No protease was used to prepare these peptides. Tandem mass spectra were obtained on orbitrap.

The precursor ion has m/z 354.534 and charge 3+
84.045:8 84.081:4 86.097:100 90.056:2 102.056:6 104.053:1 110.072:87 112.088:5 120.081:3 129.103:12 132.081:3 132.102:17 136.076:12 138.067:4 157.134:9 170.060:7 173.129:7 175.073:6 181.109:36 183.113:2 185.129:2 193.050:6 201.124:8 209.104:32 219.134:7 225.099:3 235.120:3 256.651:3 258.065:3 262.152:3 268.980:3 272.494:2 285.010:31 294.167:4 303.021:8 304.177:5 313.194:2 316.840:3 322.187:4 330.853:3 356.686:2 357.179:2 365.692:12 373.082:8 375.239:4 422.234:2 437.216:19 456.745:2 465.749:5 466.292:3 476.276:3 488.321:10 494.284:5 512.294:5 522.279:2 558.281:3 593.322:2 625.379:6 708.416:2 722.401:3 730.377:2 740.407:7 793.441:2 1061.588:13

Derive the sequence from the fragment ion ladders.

Since the precursor at m/z 354.534 has charge 3+, its neutral mass is 1060.580 Da.

y ladder, read from the C-terminal end, beginning with water plus a proton (19.018):
y1 132.102: +113.084 = L/I
y2 219.134: +87.032 = S
y4 488.321: +269.187 = a gap that could be L/I + R
y5 625.379: +137.058 = H
y6 740.407: +115.028 = D
Interval from the last y ion to the full peptide (MH+): 321.18 = a gap that this step does not resolve

b series, read from the N-terminus, beginning at a proton (1.007):
b2 209.104: +208.097 = a gap that could be A + H
b3 322.187: +113.083 = L/I
b4 437.216: +115.029 = D
b6 730.377: +293.161 = a gap that could be H + R
MH+ - H2O - last b ion: 313.20 = a gap that this step does not resolve

Given the precursor mass, the b ion at 730.377 and the y ion at 488.321 break bonds that are 156.10 apart: R
Given the precursor mass, the b ion at 730.377 and the y ion at 219.134 break bonds that are 113.08 apart: L/I

That gives <gap 208.097>LDHRLSL; these steps do not settle the rest. I and L are not distinguished.

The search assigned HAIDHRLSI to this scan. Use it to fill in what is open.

208.097 = HA (calculated 208.096)
Total: 1060.578 Da calculated, 1060.580 Da from the precursor.

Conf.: 0.99
Assigned peaks: y1 132.102; y2 219.134; y4 488.321; y5 625.379; y5++ 313.194; y6 740.407; b2 209.104; b3 322.187; b4 437.216; b6 730.377; b6++ 365.692; b7++ 422.234; b8++ 465.749; y2-H2O 201.124; y6-H2O 722.401; b3-H2O 304.177; b6-H2O++ 356.686; b6-NH3++ 357.179; b8-H2O++ 456.745; a2 181.109; precursor 1061.588; AI-CO internal 157.134; AI internal 185.129; HR internal 294.167; HRLS internal 494.284; IDHR internal 522.279; Imm-L/I 86.097; Imm-H 110.072; Imm-R-NH3 112.088